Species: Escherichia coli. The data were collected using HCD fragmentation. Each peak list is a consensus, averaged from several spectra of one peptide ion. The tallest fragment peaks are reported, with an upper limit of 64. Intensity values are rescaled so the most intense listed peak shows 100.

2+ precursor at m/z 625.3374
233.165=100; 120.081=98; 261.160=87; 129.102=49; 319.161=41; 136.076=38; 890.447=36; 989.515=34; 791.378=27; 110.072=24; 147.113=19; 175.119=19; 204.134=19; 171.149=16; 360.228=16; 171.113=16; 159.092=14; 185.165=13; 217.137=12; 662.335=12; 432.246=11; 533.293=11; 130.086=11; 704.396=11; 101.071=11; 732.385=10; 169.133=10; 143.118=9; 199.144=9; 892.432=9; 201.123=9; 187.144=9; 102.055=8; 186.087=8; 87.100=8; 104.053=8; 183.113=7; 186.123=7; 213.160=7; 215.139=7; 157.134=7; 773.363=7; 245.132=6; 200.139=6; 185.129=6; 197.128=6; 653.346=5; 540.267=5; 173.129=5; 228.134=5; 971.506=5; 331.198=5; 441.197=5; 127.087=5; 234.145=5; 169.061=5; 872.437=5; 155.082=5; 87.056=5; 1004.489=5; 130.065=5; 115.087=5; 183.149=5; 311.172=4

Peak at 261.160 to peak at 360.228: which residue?
Here the gap is 99.068, a match for valine (V) with its residue mass of 99.068.

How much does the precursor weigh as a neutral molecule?
Mass (neutral) 1248.660 Da, computed as (m/z − 1.00728) × 2.

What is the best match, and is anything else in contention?
FLVVEETIN[Deamidated]GK (prob. 99%)

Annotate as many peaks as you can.
y1 at 147.11 | y2 at 204.13 | y3 at 319.16 | y4 at 432.25 | y5 at 533.29 | y6 at 662.34 | y7 at 791.38 | y8 at 890.45 | y9 at 989.52 | b2 at 261.16 | b3 at 360.23 | y1-H2O at 129.10 | y1-NH3 at 130.09 | y2-H2O at 186.12 | y7-H2O at 773.36 | y8-H2O at 872.44 | y9-H2O at 971.51 | a2 at 233.17 | int(VV-CO) at 171.15 | int(LV-CO) at 185.17 | int(TI-CO) at 187.14 | int(TI-H2O) at 197.13 | int(VV) at 199.14 | int(LV) at 213.16 | int(TI) at 215.14 | imm(E) at 102.06 | imm(F) at 120.08

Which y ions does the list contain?
y1, y2, y3, y4, y5, y6, y7, y8 and y9.